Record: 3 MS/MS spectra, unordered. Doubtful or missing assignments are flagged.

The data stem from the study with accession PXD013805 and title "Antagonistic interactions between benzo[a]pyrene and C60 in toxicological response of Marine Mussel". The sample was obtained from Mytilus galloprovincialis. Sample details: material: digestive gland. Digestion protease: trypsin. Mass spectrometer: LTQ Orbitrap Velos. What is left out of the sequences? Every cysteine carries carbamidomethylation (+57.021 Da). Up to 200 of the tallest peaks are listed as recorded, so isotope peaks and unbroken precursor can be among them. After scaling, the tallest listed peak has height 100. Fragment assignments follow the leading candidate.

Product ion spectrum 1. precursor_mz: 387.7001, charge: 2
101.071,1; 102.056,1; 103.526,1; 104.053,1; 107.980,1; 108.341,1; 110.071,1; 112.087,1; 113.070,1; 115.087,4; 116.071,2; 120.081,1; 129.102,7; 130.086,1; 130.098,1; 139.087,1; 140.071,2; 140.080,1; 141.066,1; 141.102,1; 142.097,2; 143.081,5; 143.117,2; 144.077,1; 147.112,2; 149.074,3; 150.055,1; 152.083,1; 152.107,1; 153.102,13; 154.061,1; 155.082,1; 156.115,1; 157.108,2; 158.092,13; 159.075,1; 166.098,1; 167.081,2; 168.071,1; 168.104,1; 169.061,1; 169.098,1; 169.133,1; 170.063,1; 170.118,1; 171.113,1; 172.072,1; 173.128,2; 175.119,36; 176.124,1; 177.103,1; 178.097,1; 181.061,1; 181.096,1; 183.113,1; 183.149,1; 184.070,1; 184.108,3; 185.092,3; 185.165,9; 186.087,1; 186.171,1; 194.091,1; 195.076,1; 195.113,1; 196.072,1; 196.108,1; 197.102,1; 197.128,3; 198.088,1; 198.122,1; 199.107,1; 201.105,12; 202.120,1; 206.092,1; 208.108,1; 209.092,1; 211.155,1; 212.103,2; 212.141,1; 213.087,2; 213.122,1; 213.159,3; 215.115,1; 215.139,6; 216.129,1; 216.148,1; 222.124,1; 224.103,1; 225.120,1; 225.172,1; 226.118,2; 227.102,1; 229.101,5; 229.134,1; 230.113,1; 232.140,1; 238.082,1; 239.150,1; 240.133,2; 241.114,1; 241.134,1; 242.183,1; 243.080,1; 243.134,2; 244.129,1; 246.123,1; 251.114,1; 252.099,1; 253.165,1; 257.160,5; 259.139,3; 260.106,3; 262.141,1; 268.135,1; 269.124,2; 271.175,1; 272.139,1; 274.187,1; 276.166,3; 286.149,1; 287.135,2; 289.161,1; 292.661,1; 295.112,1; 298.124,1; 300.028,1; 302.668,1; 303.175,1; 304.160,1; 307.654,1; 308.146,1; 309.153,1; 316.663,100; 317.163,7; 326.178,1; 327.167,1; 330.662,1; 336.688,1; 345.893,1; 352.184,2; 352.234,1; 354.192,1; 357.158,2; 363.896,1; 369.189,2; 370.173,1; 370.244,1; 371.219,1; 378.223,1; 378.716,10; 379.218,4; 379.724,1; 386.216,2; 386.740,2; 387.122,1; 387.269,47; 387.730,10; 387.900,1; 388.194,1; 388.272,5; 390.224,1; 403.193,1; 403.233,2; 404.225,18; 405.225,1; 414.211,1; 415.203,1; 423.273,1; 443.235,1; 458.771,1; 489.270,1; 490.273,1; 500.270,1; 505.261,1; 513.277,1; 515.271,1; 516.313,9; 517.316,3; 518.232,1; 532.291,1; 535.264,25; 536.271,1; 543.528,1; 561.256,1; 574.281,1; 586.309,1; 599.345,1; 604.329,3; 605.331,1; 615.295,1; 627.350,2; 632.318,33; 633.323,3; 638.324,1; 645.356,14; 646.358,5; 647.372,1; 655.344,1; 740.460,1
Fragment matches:
  175.119 y1+
  276.166 y2+
  404.225 y3+
  535.264 y4+
  268.135 y4++
  632.318 y5+
  316.663 y5++
  352.184 y6++
  143.081 b2+
  240.133 b3+
  157.108 y1-H2O+
  158.092 y1-NH3+
  259.139 y2-NH3+
  386.216 y3-H2O+
  615.295 y5-NH3+
  307.654 y5-H2O++
  308.146 y5-NH3++
  222.124 b3-H2O+
  115.087 a2+
  212.141 a3+
  141.102 int(AP-CO)
  169.098 int(AP)
  201.105 int(PM-CO)
  202.120 int(QT-CO)
  212.103 int(QT-H2O)
  229.101 int(PM)
  230.113 int(QT)
  260.106 int(MQ)
  357.158 int(PMQ)
  101.071 imm. Q
  104.053 imm. M
  112.087 imm. R-NH3
  176.124 y1+ 13C
  241.134 b3+ 13C
  317.163 y5++ 13C
  405.225 y3+ 13C
  536.271 y4+ 13C
  633.323 y5+ 13C
Peptide: AAPMQTR, 0.95

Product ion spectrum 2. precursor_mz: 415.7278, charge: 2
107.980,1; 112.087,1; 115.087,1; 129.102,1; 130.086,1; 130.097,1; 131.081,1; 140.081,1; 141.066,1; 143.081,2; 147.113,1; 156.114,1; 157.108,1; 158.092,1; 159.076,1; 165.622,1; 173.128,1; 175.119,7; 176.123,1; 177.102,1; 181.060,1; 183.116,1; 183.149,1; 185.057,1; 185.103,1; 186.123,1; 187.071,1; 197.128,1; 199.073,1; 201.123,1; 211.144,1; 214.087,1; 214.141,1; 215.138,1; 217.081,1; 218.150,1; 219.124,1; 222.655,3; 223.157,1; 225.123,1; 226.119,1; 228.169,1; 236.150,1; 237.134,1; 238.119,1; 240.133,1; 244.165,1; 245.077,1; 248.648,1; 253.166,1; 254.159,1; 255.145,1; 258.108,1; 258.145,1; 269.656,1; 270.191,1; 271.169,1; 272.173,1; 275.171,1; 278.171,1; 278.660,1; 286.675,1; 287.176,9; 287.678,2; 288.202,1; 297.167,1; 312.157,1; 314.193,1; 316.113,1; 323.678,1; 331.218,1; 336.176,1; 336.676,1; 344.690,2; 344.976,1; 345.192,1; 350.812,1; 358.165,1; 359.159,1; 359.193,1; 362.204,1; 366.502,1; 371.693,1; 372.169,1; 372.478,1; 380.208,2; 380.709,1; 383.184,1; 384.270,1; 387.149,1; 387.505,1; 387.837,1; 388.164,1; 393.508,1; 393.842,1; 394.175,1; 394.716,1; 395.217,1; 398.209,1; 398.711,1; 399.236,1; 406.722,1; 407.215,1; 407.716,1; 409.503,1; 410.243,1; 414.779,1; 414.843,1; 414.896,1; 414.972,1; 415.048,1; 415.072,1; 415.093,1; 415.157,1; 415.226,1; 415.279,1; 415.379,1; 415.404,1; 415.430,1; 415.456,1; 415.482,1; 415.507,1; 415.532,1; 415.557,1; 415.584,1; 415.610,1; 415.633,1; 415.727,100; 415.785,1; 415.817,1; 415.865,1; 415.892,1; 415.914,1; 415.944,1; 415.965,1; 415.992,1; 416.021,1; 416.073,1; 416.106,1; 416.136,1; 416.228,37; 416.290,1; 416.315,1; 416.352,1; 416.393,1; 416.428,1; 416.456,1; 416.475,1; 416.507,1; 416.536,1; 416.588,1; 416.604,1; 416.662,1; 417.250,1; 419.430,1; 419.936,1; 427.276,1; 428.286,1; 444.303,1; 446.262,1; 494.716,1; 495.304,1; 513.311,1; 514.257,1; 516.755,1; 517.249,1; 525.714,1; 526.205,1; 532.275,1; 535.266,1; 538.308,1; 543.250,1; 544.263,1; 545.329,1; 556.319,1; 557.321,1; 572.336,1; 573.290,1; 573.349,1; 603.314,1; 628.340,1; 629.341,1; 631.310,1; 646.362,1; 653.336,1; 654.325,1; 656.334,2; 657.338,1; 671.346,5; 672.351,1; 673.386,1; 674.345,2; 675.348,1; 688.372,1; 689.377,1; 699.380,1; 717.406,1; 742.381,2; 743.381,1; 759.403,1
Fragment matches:
  175.119 y1+
  331.218 y2+
  444.303 y3+
  573.349 y4+
  287.176 y4++
  688.372 y5+
  344.690 y5++
  759.403 y6+
  380.208 y6++
  143.081 b2+
  258.108 b3+
  387.149 b4+
  656.334 b6+
  157.108 y1-H2O+
  158.092 y1-NH3+
  314.193 y2-NH3+
  427.276 y3-NH3+
  556.319 y4-NH3+
  278.171 y4-H2O++
  278.660 y4-NH3++
  671.346 y5-NH3+
  336.176 y5-NH3++
  742.381 y6-NH3+
  371.693 y6-NH3++
  115.087 a2+
  628.340 a6+
  406.722 prec-H2O++
  407.215 prec-NH3++
  415.727 prec++
  159.076 int(AD-CO)
  187.071 int(AD)
  217.081 int(DE-CO)
  245.077 int(DE)
  270.191 int(LR)
  316.113 int(ADE)
  399.236 int(ELR)
  514.257 int(DELR)
  112.087 imm. R-NH3
  176.123 y1+ 13C
  287.678 y4++ 13C
  336.676 y5-NH3++ 13C
  345.192 y5++ 13C
  380.709 y6++ 13C
  407.716 prec-NH3++ 13C
  557.321 y4-NH3+ 13C
  629.341 a6+ 13C
  657.338 b6+ 13C
  672.351 y5-NH3+ 13C
  689.377 y5+ 13C
  743.381 y6-NH3+ 13C
Peptide: AADELRR, 0.90

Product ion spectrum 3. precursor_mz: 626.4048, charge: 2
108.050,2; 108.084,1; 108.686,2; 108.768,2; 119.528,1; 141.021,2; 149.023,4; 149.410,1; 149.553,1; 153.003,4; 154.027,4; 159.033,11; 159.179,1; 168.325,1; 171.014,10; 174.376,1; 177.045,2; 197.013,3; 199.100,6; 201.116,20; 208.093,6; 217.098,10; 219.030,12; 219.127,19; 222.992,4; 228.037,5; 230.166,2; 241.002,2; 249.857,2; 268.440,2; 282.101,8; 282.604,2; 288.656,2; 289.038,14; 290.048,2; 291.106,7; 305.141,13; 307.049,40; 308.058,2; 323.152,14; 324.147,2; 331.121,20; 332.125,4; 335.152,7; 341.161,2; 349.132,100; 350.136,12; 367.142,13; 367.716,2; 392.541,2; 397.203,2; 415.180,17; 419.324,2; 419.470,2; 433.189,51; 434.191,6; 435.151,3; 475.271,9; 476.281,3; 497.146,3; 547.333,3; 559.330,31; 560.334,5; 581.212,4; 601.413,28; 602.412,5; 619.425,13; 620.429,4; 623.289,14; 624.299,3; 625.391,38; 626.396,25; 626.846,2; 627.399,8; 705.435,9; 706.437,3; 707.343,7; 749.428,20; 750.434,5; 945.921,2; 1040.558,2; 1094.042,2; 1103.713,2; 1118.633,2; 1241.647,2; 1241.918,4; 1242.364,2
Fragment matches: no assignments
Peptide: unassigned